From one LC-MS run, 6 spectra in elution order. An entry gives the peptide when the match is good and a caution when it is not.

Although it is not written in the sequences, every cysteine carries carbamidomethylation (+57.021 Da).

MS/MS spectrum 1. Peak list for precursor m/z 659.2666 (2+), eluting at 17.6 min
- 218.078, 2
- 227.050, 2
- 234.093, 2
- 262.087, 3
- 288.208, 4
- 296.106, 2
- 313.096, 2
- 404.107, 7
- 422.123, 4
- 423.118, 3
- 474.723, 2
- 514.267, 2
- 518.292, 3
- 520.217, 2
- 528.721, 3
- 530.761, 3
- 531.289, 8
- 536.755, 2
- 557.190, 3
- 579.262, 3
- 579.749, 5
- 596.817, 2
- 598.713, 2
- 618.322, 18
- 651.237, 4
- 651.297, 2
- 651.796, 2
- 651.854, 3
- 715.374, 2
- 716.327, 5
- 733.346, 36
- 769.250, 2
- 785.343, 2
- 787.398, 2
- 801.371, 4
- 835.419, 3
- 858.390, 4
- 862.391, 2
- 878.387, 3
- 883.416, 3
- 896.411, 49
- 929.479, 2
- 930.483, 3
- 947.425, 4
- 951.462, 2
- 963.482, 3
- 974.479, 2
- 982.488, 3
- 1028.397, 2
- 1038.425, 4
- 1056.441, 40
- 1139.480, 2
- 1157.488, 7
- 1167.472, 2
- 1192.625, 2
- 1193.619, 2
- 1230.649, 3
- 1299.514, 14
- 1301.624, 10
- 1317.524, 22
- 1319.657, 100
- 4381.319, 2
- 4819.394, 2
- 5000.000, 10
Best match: CTCYDSNEIR [99%]
Ions assigned: a2 234.093, b2 262.087, b3-H2O 404.107, y4-NH3 514.267, y8-NH3++ 520.217, y8++ 528.721, y4 531.289, y5 618.322, y6-NH3 716.327, y6 733.346, y7 896.411, y8-H2O 1038.425, y8 1056.441, y9-H2O 1139.480, y9 1157.488, p 1317.524

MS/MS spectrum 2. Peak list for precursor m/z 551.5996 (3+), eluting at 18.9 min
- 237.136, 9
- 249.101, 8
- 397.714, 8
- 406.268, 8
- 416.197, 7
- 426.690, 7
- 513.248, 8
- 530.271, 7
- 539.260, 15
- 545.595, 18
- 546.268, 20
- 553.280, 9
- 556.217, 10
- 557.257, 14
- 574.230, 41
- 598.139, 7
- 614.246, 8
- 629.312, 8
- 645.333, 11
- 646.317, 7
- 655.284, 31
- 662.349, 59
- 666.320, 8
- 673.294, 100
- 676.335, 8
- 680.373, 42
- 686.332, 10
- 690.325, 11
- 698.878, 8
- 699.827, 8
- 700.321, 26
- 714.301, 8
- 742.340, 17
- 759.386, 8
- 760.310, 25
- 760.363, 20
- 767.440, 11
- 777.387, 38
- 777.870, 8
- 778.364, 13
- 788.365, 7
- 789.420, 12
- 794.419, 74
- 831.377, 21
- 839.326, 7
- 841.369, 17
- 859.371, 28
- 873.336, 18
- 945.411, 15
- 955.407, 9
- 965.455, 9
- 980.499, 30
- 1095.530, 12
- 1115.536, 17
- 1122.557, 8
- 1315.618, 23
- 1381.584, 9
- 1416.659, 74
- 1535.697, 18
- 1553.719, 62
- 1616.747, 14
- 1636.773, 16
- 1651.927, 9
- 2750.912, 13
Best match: VHTGYDWNQYNKK [99%]
Ions assigned: b2 237.136, y6++ 397.714, y8-H2O++ 539.260, p-H2O+++ 545.595, b6-H2O 655.284, b6 673.294, y5 680.373, y11-H2O++ 699.827, y11-NH3++ 700.321, y6-NH3 777.387, y6 794.419, a7 831.377, b7-H2O 841.369, b7 859.371, b8-H2O 955.407, y7 980.499, y8 1095.530, y10 1315.618, y11 1416.659, y12-H2O 1535.697, y12 1553.719

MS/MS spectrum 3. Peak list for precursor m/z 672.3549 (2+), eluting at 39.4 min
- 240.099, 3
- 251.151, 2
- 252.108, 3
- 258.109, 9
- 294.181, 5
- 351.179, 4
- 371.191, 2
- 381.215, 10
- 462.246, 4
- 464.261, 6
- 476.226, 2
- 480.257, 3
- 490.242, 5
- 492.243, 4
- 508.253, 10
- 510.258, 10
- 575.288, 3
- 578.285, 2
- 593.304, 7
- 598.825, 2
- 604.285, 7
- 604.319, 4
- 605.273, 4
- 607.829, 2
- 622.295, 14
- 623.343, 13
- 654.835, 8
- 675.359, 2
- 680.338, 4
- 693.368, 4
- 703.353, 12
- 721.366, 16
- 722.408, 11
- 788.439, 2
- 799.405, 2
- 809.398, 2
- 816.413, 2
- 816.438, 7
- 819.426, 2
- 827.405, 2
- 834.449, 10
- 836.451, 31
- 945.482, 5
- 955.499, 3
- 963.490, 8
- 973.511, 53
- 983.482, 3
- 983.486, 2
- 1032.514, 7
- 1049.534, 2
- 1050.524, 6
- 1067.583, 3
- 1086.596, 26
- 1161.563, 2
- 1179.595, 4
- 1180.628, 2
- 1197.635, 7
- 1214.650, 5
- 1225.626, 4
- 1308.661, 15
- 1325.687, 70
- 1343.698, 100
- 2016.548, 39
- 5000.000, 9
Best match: EQIHNVIESFK [99%]
Ions assigned: b2-H2O 240.099, int IH 251.151, int HN 252.108, b2 258.109, y2 294.181, int HNV 351.179, b3 371.191, y3 381.215, int IHNV 464.261, a4 480.257, b4-H2O 490.242, y4-H2O 492.243, b4 508.253, y4 510.258, y10-H2O++ 598.825, b5-H2O 604.285, b5-NH3 605.273, y10++ 607.829, b5 622.295, y5 623.343, a6 693.368, b6-H2O 703.353, b6 721.366, y6 722.408, b7-H2O 816.438, y7-NH3 819.426, b7 834.449, y7 836.451, b8-H2O 945.482, y8-H2O 955.499, b8 963.490, y8 973.511, b9-H2O 1032.514, b9 1050.524, y9 1086.596, y10-NH3 1197.635, y10 1214.650, p 1343.698

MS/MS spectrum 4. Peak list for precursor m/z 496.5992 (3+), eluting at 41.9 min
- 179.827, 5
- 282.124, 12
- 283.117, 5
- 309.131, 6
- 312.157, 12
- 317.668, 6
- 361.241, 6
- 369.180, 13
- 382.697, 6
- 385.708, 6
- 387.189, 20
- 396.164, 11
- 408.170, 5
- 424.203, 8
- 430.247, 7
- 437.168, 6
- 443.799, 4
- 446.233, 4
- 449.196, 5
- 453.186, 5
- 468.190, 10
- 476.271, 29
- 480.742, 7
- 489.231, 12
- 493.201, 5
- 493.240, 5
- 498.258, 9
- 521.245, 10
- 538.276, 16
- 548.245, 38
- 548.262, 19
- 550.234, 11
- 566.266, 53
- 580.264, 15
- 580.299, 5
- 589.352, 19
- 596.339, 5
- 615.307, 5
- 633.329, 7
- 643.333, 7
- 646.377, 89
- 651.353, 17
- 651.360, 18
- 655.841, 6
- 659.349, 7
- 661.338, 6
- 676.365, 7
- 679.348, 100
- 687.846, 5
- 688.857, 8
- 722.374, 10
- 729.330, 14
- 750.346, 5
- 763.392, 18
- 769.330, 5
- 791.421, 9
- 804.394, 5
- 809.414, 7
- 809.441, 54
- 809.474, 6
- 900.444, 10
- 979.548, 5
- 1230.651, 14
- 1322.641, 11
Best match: LGSHNGLYGLDTIK [99%]
Ions assigned: int HNG 309.131, y3 361.241, int GLDT 387.189, int GSHN 396.164, y4 476.271, b10-NH3++ 498.258, a6 538.276, b6-H2O 548.262, b6 566.266, y5 589.352, y6 646.377, a7 651.360, y12++ 659.349, b7-H2O 661.338, b7 679.348, y13++ 687.846, y7-H2O 791.421, y7 809.441, y9 979.548, y11 1230.651

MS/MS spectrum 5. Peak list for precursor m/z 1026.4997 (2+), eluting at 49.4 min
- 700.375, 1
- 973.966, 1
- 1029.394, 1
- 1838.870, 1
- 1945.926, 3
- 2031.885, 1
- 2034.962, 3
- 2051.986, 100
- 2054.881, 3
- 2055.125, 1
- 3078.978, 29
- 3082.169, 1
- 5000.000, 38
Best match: VNKPFNPLLGETYECDR [60%]
Ions assigned: b6 700.375, y8 1029.394, y15 1838.870, p 2051.986

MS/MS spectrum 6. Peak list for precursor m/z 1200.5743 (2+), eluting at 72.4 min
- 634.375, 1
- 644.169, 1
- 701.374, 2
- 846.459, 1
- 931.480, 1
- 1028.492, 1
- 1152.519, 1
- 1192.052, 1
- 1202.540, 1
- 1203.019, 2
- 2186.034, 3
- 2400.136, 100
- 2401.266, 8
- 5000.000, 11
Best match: ITDFGTAEQLDMFSPDDTIKR [60%]
Ions assigned: y8 931.480, p-NH3++ 1192.052, y19 2186.034, p 2400.136

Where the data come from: The sample was sourced from Adineta vaga. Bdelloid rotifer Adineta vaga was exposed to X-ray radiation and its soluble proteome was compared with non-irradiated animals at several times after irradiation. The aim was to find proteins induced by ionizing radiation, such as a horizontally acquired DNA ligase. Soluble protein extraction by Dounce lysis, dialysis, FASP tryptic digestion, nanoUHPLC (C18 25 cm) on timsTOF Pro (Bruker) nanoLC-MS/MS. Sample conditions: material: whole animal soluble protein extract. Protease used: trypsin. Instrument for these spectra: timsTOF Pro.